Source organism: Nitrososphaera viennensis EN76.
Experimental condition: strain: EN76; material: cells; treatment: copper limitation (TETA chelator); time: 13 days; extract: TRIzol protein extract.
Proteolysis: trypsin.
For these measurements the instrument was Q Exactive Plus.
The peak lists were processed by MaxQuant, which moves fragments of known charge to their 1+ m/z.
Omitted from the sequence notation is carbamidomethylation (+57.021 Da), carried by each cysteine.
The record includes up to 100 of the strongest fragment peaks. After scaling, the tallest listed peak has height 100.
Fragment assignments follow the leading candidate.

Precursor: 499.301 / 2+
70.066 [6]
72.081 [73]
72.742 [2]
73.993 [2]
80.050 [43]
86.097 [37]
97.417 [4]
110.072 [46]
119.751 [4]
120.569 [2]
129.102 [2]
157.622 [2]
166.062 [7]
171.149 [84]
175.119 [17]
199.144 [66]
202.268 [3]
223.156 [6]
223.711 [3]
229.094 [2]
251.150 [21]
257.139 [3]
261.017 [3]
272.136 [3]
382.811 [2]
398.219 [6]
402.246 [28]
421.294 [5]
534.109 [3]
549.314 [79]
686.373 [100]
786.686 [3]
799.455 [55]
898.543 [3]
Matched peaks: 175.119 (y1 +R) | 402.246 (y3 +IN) | 549.314 (y4 +F) | 686.373 (y5 +H) | 799.455 (y6 +L) | 199.144 (b2 +VV) | 272.136 (y2-NH3) | 171.149 (a2) | 223.156 (LH-CO internal) | 251.150 (LH internal) | 398.219 (LHF internal) | 72.081 (V immonium) | 86.097 (L/I immonium) | 110.072 (H immonium)
Match: VVLHFINR
Est. probability: 99%
Modifications: none | Molecular formula: C47H76N14O10 | Monoisotopic mass: 996.5869 Da | Matched intensity: 85% | Protein's organism: Nitrososphaera viennensis | Measured neutral mass: 996.587 Da | Order not fixed by the main ion series: I6-N7